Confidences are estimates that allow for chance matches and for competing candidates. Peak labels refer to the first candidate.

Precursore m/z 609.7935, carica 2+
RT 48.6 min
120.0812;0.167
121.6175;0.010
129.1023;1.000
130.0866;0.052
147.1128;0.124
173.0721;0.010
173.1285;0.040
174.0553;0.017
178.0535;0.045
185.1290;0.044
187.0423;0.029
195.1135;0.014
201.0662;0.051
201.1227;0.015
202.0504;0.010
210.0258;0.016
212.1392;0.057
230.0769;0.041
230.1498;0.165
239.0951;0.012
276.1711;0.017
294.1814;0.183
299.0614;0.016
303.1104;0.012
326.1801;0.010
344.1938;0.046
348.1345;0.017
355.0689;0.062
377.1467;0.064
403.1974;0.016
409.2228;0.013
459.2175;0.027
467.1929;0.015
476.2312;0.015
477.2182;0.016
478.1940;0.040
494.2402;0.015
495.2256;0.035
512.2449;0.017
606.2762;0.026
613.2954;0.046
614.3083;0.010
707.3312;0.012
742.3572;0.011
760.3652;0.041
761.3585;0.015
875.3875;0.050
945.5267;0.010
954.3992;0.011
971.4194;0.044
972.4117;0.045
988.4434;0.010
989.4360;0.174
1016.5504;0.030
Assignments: y1 (147.1128), y2 (294.1814), y3 (512.2449), y4 (613.2954), y5 (760.3652), y6 (875.3875), y7 (989.4360), y7++ (495.2256), b2 (230.1498), b3 (344.1938), b4 (459.2175), b5 (606.2762), b6 (707.3312), y1-H2O (129.1023), y1-NH3 (130.0866), y2-H2O (276.1711), y3-H2O (494.2402), y5-H2O (742.3572), y7-H2O (971.4194), y7-NH3 (972.4117), b2-H2O (212.1392), b3-H2O (326.1801), internal ND (230.0769), internal NDF (377.1467), internal FTW[Dioxidation] (467.1929), internal NDFT (478.1940), immonium F (120.0812)
Sequence: TKNDFTW[Dioxidation]FK (confidence 90%)
Modifications: dioxidation on W7; Precursor mass error: +0.6 ppm; Intensity explained: 82%; Backbone bonds with an ion: 7 of 8; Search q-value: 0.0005; From protein: Complement factor H (CFH, P08603); Organism: Homo sapiens

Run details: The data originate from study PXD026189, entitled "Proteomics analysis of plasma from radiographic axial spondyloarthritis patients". Taxon: Homo sapiens. Recorded for this sample: material: depleted plasma; treatment: adalimumab; clinical group: axial spondyloarthritis, non-responder. Digestion was done with trypsin. The spectra were recorded on Q Exactive HF.